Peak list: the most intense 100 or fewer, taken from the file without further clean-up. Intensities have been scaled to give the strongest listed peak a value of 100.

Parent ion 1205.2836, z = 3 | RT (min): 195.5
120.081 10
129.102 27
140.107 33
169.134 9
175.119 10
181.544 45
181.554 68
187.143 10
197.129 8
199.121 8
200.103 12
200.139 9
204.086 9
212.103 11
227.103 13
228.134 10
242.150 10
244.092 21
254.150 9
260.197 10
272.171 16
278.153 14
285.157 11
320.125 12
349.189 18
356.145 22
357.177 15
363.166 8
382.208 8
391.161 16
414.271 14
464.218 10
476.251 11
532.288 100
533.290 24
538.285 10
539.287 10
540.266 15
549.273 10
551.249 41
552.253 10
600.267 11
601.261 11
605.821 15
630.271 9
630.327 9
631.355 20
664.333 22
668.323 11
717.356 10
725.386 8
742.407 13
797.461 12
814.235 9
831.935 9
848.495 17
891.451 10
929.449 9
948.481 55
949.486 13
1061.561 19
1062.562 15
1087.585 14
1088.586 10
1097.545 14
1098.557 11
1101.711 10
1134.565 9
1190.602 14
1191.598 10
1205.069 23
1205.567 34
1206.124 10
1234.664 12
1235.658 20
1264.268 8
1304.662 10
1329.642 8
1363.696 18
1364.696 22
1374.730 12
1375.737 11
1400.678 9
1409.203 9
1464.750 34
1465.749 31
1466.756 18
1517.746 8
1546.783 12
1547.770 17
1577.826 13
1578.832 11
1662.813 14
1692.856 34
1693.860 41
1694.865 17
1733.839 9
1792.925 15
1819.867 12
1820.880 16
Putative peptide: QSKPVTTPEEIAQVATISANGDK[Carboxymethyl]EIGNIISDAMK (confidence 0.70)
Identified fragments:
m/z 129.102: y1-H2O+
m/z 278.153: y2+
m/z 285.157: int. IGN
m/z 349.189: y3+
m/z 356.145: int. PEE
m/z 464.218: y4+
m/z 540.266: b10-H2O++
m/z 549.273: b10++
m/z 551.249: y5+
m/z 552.253: y5+ M+1
m/z 605.821: b11++
m/z 664.333: y6+
m/z 668.323: int. PEEIAQ
m/z 725.386: b7-NH3+
m/z 742.407: b7+
m/z 831.935: b16-H2O++
m/z 891.451: y8+
m/z 948.481: y9+
m/z 949.486: y9+ M+1
m/z 1061.561: y10+
m/z 1062.562: y10+ M+1
m/z 1097.545: b10+
m/z 1098.557: b10+ M+1
m/z 1190.602: y11+
m/z 1191.598: y11+ M+1
m/z 1662.813: y15+
m/z 1733.839: y16+
m/z 1820.880: y17+

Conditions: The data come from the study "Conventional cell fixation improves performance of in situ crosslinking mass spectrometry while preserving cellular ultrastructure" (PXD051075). The study's record names Escherichia coli and Homo sapiens. Sample details: strain: A549; material: cells; treatment: no fixation; dose: 1 mM labeling reagent; time: 30 min labeling; medium: Ham's F-12K with 10% FBS. The digest was prepared with trypsin. Instrument: Orbitrap Eclipse, HCD.